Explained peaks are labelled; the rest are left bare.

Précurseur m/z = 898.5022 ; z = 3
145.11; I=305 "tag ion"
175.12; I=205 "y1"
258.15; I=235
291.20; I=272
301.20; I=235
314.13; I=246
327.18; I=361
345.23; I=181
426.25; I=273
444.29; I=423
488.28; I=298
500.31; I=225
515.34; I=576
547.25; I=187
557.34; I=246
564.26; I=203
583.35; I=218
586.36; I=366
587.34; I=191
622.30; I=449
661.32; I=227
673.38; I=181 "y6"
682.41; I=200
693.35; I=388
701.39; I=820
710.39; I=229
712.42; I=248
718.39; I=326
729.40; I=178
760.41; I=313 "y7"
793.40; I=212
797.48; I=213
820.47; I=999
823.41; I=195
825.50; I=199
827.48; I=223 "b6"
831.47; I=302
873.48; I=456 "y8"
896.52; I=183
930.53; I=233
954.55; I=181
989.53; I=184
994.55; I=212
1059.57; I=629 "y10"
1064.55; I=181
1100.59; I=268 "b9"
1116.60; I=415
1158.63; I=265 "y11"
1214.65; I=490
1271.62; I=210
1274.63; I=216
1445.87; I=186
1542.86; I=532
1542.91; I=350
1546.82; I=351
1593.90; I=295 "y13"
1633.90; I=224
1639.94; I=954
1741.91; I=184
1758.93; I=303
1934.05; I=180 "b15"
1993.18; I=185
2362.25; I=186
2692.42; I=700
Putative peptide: (ac)-NAVLK(itraq4)DSADYK(itraq4)VADISLAAWGR
Reliability: 0.90
Modifications: acetylation on the N-terminus, an iTRAQ 4-plex tag on K5 and an iTRAQ 4-plex tag on K11
Elemental formula: C115[13C]6H193N31[15N]2O36
Precursor mass error: +15.6 ppm
Matched intensity: 17%
Bonds covered: 8 of 21
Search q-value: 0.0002
From protein: Adenosylhomocysteinase (ahcY, A0A2W1K676)
Taxon: Acidithiobacillus ferrooxidans
Observed mass: 2692.485 Da
Order not shown by the fragments: N1-D6, S7-D9, Y10-K11, A13-D14, L17-G21

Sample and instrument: Sample source (organism): Acidithiobacillus ferrooxidans ATCC 53993. Sample details: strain: ATCC 53993; material: cells; itraq mix: control (114), adapted to 100 mM CdSO4 (115), 60 min shock in 75 mM CdSO4 (116). Proteins were proteolysed with trypsin. Data were collected on TripleTOF 5600.